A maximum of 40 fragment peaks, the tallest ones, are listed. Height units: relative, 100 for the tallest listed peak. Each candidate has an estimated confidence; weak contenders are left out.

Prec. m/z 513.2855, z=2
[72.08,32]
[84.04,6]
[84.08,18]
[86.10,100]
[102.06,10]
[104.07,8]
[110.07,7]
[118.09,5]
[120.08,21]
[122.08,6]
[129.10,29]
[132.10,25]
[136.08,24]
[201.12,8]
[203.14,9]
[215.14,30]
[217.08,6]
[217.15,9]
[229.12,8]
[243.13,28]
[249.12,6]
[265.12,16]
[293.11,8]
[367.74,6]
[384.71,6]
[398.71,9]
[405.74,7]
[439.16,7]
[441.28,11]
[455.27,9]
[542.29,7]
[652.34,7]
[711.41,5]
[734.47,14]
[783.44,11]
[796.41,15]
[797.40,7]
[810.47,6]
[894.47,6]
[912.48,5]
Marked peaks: [(132.10, "y1"), (203.14, "y2"), (542.29, "y5"), (783.44, "y7"), (912.48, "y8"), (243.13, "b2"), (894.47, "b8"), (652.34, "y6-H2O"), (215.14, "a2"), (84.04, "immonium E-H2O"), (86.10, "immonium L/I"), (102.06, "immonium E"), (110.07, "immonium H")]
Plausible peptides:
- LEIQHTTAL, 0.99
Mods: none
Monoisotopic mass: 1024.5553 Da
Precursor error: +1.1 ppm
Explained intensity: 45%
Bonds covered: 5 of 8
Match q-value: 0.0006
Source protein: E3 ubiquitin-protein ligase TRIM65 (TRIM65, Q6PJ69)
Species: Homo sapiens
Measured neutral mass: 1024.556 Da

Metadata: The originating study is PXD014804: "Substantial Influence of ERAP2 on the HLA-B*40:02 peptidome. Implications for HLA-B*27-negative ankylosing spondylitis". The sample derives from Homo sapiens. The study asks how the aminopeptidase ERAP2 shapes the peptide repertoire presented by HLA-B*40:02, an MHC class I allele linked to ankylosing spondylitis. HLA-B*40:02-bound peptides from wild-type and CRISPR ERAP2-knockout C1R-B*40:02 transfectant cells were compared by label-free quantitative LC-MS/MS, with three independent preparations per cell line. Recorded for this sample: strain: HMy2.C1R transfected with HLA-B*40:02; material: B lymphoblastoid cells; extract: HLA class I-bound peptides (W6/32 immunoaffinity, acid elution). No enzymatic digestion preceded the measurement of these peptides. The peptide ions were fragmented by HCD; the mass spectrometer was Q Exactive.